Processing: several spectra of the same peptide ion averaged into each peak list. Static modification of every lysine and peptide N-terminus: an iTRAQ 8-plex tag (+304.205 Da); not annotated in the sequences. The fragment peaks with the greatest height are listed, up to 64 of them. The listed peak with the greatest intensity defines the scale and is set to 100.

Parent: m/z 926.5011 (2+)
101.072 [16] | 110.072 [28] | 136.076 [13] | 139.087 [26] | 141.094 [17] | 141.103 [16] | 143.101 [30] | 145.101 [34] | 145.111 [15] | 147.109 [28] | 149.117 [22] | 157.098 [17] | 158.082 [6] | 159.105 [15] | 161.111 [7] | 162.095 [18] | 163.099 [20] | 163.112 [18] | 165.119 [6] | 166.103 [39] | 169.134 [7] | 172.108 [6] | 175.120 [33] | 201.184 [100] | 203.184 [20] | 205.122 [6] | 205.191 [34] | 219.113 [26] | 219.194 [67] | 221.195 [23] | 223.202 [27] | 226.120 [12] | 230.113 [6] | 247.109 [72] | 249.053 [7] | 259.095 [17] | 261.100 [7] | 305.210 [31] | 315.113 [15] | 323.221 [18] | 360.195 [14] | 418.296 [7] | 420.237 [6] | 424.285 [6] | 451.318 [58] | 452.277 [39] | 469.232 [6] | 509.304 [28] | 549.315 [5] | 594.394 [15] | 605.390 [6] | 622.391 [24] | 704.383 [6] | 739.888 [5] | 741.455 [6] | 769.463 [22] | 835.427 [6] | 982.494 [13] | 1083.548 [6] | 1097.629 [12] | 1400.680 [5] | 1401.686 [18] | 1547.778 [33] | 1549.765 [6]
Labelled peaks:
m/z 451.318: y1
m/z 982.494: y6
m/z 1083.548: y7
m/z 1400.680: y10
m/z 452.277: b1
m/z 509.304: b2
m/z 622.391: b3
m/z 769.463: b4
m/z 1401.686: b10
m/z 549.315: y2-NH3
m/z 424.285: a1
m/z 594.394: a3
m/z 741.455: a4
m/z 305.210: tag ion
Match: FGLFTGETEDK, probability 0.99
PTMs: only the fixed ones
Formula: C70[13C]14H130N18[15N]2O26
Theoretical neutral mass: 1850.9876 Da
Taxon: Escherichia coli
Order not shown by the fragments: G6-D10

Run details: Material from Escherichia coli was analysed. MS/MS fragmentation: HCD.